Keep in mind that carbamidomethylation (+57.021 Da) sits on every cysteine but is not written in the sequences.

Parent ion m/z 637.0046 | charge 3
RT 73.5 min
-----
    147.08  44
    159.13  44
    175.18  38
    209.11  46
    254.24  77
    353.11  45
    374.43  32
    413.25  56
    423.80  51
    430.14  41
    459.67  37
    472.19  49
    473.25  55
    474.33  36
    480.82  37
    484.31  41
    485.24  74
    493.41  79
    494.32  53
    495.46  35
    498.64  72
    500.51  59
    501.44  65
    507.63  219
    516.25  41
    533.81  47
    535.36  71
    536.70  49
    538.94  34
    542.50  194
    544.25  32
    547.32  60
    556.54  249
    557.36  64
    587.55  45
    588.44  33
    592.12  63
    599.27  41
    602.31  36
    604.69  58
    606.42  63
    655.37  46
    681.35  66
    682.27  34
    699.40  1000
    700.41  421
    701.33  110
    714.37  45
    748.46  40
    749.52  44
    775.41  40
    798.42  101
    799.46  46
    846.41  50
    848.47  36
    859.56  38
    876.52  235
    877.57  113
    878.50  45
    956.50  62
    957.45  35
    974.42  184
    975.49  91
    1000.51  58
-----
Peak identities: 175.18 is y1 | 430.14 is y4 | 501.44 is y5 | 602.31 is y6 | 699.40 is y7 | 798.42 is y8 | 254.24 is b2 | 846.41 is b8 | 974.42 is b9 | 556.54 is b10^2 | 681.35 is y7-H2O | 535.36 is b5-H3PO4 | 606.42 is b6-H3PO4 | 748.46 is b8-H3PO4 | 876.52 is b9-H3PO4 | 507.63 is b10-H3PO4^2 | 682.27 is y7-H2O isotope | 700.41 is y7 isotope | 799.46 is y8 isotope | 877.57 is b9-H3PO4 isotope | 975.49 is b9 isotope
Top candidate: RPVS[Phospho]IAAAQHVPTAPASR (almost certain)
Theoretical neutral mass: 1907.9731 Da | Precursor mass error: +9.9 ppm | Matched intensity: 59% | Bonds covered: 9 of 17 | Protein: Myosin-5 (MYO5, Q04439) | Taxon: Saccharomyces cerevisiae | Neutral mass: 1907.992 Da | Residues whose order the peaks leave open: R1-P2, V3-A8, P15-S17

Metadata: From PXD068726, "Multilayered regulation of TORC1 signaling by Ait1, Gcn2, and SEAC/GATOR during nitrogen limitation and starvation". The sample was obtained from Saccharomyces cerevisiae. Protease for the digest: trypsin. Acquisition instrument: Orbitrap Fusion Lumos. Fragment tolerance: 0.5 m/z.